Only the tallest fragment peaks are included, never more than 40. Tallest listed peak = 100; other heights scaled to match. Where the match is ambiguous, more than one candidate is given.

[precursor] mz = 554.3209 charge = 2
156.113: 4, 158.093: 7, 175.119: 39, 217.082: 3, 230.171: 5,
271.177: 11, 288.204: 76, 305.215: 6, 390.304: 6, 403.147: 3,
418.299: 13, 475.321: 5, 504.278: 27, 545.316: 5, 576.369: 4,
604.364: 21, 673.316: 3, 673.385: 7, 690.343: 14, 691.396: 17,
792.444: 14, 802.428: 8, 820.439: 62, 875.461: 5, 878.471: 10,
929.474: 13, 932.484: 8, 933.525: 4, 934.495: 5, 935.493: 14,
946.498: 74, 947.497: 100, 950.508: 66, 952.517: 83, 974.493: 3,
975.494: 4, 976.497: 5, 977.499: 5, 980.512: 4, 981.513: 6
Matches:
1) [TMTpro]-LGESEIR [99%]
Modifications: a TMTpro tag on the N-terminus; Molecular formula: C41[13C]7H83N11[15N]2O16; Backbone bonds with an ion: 6 of 6; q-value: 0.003; Taxon: Mus musculus; Cleavage: one end was not made by the enzyme; Residues the ladder does not order: none
Peak identities: 158.093 y(1)-NH3 | 175.119 y(1) | 217.082 internal-ES | 271.177 y(2)-NH3 | 288.204 y(2) | 305.215 whole tag | 390.304 a(1) | 403.147 internal-GESE | 418.299 b(1) | 475.321 b(2) | 504.278 y(4) | 545.316 prec-H2O^2+ | 576.369 a(3) | 604.364 b(3) | 673.316 y(6)-NH3 | 673.385 b(4)-H2O | 690.343 y(6) | 691.396 b(4) | 792.444 a(5) | 802.428 b(5)-H2O | 820.439 b(5) | 933.525 b(6)

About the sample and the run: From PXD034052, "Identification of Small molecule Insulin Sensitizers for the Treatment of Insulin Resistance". Sampled organism(s): Mus musculus. Sample details: multiplex: pooled TMTpro-16plex channels of mixed experimental conditions. Digestion: trypsin. Run on Orbitrap Eclipse, fragmented with HCD.